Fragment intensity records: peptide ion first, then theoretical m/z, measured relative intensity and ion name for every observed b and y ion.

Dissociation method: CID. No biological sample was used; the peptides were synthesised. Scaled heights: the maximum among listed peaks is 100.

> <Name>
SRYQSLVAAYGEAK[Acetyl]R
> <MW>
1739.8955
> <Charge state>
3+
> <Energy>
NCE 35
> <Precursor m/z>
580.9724
173.116,1 "y2^2+"
175.119,3 "y1"
244.140,2 "b2"
301.666,2 "y5^2+"
345.224,25 "y2"
368.193,3 "b6^2+"
383.198,19 "y6^2+"
407.204,2 "b3"
416.262,21 "y3"
417.727,11 "b7^2+"
418.717,8 "y7^2+"
453.246,14 "b8^2+"
454.235,10 "y8^2+"
488.764,60 "b9^2+"
503.769,4 "y9^2+"
535.262,4 "b4"
545.304,28 "y4"
560.311,8 "y10^2+"
570.296,76 "b10^2+"
598.807,19 "b11^2+"
602.326,100 "y5"
603.828,2 "y11^2+"
622.294,2 "b5"
663.328,31 "b12^2+"
667.857,2 "y12^2+"
698.846,32 "b13^2+"
735.378,6 "b6"
749.388,6 "y13^2+"
765.389,39 "y6"
783.899,33 "b14^2+"
827.439,2 "y14^2+"
834.447,8 "b7"
836.426,7 "y7"
905.484,7 "b8"
907.463,8 "y8"
976.521,16 "b9"
1139.584,1 "b10"

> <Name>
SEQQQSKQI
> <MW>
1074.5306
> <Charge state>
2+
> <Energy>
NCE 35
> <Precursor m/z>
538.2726
217.082,7 "b2"
260.160,15 "y2"
345.140,6 "b3"
388.255,25 "y3"
408.696,10 "b7^2+"
430.235,16 "y7^2+"
473.199,100 "b4"
475.287,24 "y4"
494.757,6 "y8^2+"
601.258,20 "b5"
603.346,14 "y5"
688.290,19 "b6"
731.405,14 "y6"
816.385,41 "b7"
859.463,6 "y7"
944.443,12 "b8"

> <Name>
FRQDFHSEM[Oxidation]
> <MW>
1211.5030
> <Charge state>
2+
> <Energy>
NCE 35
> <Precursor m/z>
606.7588
295.096,5 "y2"
304.177,5 "b2"
382.128,20 "y3"
416.198,26 "b6^2+"
432.235,3 "b3"
455.174,4 "y7^2+"
459.714,32 "b7^2+"
519.187,20 "y4"
524.236,100 "b8^2+"
533.225,5 "y8^2+"
547.262,95 "b4"
666.255,38 "y5"
694.331,36 "b5"
781.282,3 "y6"
831.390,78 "b6"
909.341,3 "y7"
918.422,18 "b7"
1047.464,9 "b8"

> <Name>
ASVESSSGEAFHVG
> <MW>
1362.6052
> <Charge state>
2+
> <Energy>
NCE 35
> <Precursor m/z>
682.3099
258.145,3 "b3"
312.167,53 "y3"
387.187,23 "b4"
445.704,3 "y9^2+"
459.235,27 "y4"
474.219,16 "b5"
489.220,3 "y10^2+"
530.272,74 "y5"
553.741,19 "y11^2+"
561.251,13 "b6"
595.260,42 "b12^2+"
603.275,32 "y12^2+"
644.794,100 "b13^2+"
646.791,19 "y13^2+"
648.284,15 "b7"
659.315,29 "y6"
705.305,3 "b8"
716.336,79 "y7"
803.368,66 "y8"
834.348,31 "b9"
890.400,63 "y9"
905.385,19 "b10"
977.432,92 "y10"
1052.453,37 "b11"
1106.475,35 "y11"
1189.512,15 "b12"
1205.543,3 "y12"

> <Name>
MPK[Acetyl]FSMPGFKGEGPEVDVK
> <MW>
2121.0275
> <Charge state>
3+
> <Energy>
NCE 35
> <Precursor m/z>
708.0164
229.101,2 "b2"
246.181,17 "y2"
295.163,2 "y5^2+"
361.208,3 "y3"
382.677,1 "b6^2+"
399.206,21 "b3"
431.204,2 "b7^2+"
459.714,1 "b8^2+"
460.277,7 "y4"
465.232,6 "y9^2+"
529.280,4 "y10^2+"
533.248,1 "b9^2+"
546.274,7 "b4"
589.319,1 "y5"
597.296,2 "b10^2+"
602.814,3 "y11^2+"
625.807,4 "b11^2+"
631.325,1 "y12^2+"
633.307,10 "b5"
679.851,26 "y13^2+"
686.372,12 "y6"
690.328,25 "b12^2+"
718.839,1 "b13^2+"
743.393,13 "y7"
745.371,7 "y14^2+"
764.347,16 "b6"
788.887,31 "y15^2+"
831.886,4 "b15^2+"
861.400,2 "b7"
862.422,52 "y16^2+"
872.436,8 "y8"
881.421,4 "b16^2+"
918.421,6 "b8"
929.457,37 "y9"
938.934,100 "b17^2+"
947.474,37 "y17^2+"
988.468,10 "b18^2+"
996.001,39 "y18^2+"
1057.552,3 "y10"
1065.490,11 "b9"
1193.585,2 "b10"
1358.695,2 "y13"
1379.649,2 "b12"

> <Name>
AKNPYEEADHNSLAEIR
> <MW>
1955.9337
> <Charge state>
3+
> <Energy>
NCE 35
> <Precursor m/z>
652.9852
200.139,5 "b2"
288.203,10 "y2"
314.182,7 "b3"
417.246,2 "y3"
470.254,6 "y8^2+"
488.283,4 "y4"
527.767,2 "y9^2+"
563.286,6 "y10^2+"
578.257,10 "b10^2+"
601.367,4 "y5"
627.807,6 "y11^2+"
635.278,23 "b11^2+"
678.794,2 "b12^2+"
688.399,5 "y6"
692.329,3 "y12^2+"
703.341,1 "b6"
735.336,4 "b13^2+"
770.855,2 "b14^2+"
773.860,6 "y13^2+"
802.442,6 "y7"
822.387,90 "y14^2+"
832.384,2 "b7"
835.376,18 "b15^2+"
879.408,100 "y15^2+"
891.918,2 "b16^2+"
939.501,3 "y8"
1018.448,3 "b9"
1054.528,1 "y9"

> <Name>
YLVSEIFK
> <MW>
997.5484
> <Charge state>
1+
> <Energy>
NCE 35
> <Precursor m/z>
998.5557
294.181,10 "y2"
376.223,19 "b3"
407.265,53 "y3"
463.255,7 "b4"
536.308,32 "y4"
592.298,81 "b5"
623.340,100 "y5"
705.382,61 "b6"
722.408,61 "y6"
835.492,7 "y7"
852.450,54 "b7"

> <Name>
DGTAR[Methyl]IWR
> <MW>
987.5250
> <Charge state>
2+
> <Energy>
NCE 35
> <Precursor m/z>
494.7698
175.119,2 "y1"
361.198,1 "y2"
437.256,100 "y7^2+"
474.282,2 "y3"
628.341,1 "b6"
814.421,4 "b7"

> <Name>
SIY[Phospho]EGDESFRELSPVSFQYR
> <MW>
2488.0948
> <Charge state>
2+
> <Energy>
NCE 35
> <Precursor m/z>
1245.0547
444.153,1 "b3"
466.241,2 "y3"
613.309,2 "y4"
691.365,1 "y11^2+"
700.341,13 "y5"
745.244,2 "b6"
764.899,5 "y12^2+"
799.410,11 "y6"
808.415,27 "y13^2+"
872.936,100 "y14^2+"
874.287,7 "b7"
896.462,47 "y7"
930.450,5 "y15^2+"
958.961,32 "y16^2+"
961.319,1 "b8"
983.495,35 "y8"
1012.438,2 "b17^2+"
1023.482,5 "y17^2+"
1076.467,1 "b18^2+"
1096.579,14 "y9"
1108.387,2 "b9"
1144.997,11 "y18^2+"
1157.999,5 "b19^2+"
1201.539,3 "y19^2+"
1225.621,12 "y10"
1264.488,7 "b10"
1381.722,3 "y11"
1393.531,11 "b11"
1506.615,23 "b12"
1528.791,1 "y12"
1593.647,7 "b13"
1615.823,2 "y13"
1690.700,2 "b14"
1744.865,2 "y14"
1789.768,8 "b15"
1859.892,2 "y15"

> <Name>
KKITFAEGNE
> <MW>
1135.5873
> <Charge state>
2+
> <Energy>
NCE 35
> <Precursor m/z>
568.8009
257.197,11 "b2"
262.103,9 "y2"
319.125,21 "y3"
345.221,1 "b6^2+"
370.281,33 "b3"
409.742,6 "b7^2+"
438.253,5 "b8^2+"
448.167,16 "y4"
471.329,29 "b4"
495.274,100 "b9^2+"
504.753,34 "y9^2+"
519.205,30 "y5"
618.397,44 "b5"
666.273,25 "y6"
689.434,54 "b6"
767.321,30 "y7"
818.477,70 "b7"
875.499,22 "b8"
880.405,12 "y8"
989.541,16 "b9"
1008.500,18 "y9"